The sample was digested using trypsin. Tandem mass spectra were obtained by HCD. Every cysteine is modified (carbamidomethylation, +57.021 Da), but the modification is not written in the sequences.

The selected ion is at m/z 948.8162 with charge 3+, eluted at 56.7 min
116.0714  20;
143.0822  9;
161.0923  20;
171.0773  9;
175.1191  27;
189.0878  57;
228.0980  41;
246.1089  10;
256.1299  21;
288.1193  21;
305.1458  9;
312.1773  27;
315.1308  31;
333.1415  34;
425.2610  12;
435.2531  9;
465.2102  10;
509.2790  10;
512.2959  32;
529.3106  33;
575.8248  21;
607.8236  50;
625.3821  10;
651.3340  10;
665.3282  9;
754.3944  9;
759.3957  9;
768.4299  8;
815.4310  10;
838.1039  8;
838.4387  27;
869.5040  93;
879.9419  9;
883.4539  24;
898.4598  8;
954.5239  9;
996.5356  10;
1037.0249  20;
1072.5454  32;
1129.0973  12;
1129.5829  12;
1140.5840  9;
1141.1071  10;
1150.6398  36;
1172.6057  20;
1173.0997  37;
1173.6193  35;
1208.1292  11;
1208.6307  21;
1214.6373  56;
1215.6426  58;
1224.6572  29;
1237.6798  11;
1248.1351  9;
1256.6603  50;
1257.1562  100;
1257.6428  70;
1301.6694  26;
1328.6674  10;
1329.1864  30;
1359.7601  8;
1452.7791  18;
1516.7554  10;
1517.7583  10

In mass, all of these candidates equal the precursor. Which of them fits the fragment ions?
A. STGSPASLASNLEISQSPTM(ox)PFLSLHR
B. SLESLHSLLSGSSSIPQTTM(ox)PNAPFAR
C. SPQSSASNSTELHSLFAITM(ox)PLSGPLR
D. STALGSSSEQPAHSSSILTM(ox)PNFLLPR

Select A (STGSPASLASNLEISQSPTM(ox)PFLSLHR). Tally of matched b and y ions: 24 for A, 3 for B, 2 for C and 3 for D.

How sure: very strong
Matched peaks: 175.1191 = y1 | 312.1773 = y2 | 425.2610 = y3 | 512.2959 = y4 | 625.3821 = y5 | 869.5040 = y7 | 435.2531 = y7++ | 1214.6373 = y10 | 607.8236 = y10++ | 1301.6694 = y11 | 651.3340 = y11++ | 1516.7554 = y13 | 815.4310 = y14++ | 879.9419 = y15++ | 1037.0249 = y18++ | 1072.5454 = y19++ | 1129.0973 = y20++ | 1172.6057 = y21++ | 1208.1292 = y22++ | 1256.6603 = y23++ | 189.0878 = b2 | 246.1089 = b3 | 333.1415 = b4 | 1328.6674 = b14 | 1150.6398 = y10-CH4SO | 575.8248 = y10-CH4SO++ | 1224.6572 = y23-CH4SO++ | 1248.1351 = y23-NH3++ | 171.0773 = b2-H2O | 228.0980 = b3-H2O | 315.1308 = b4-H2O | 161.0923 = a2 | 305.1458 = a4 | 256.1299 = internal SPA | 1173.0997 = y21++ iso1 | 1208.6307 = y22++ iso1 | 1215.6426 = y10 iso1 | 1257.1562 = y23++ iso1 | 1517.7583 = y13 iso1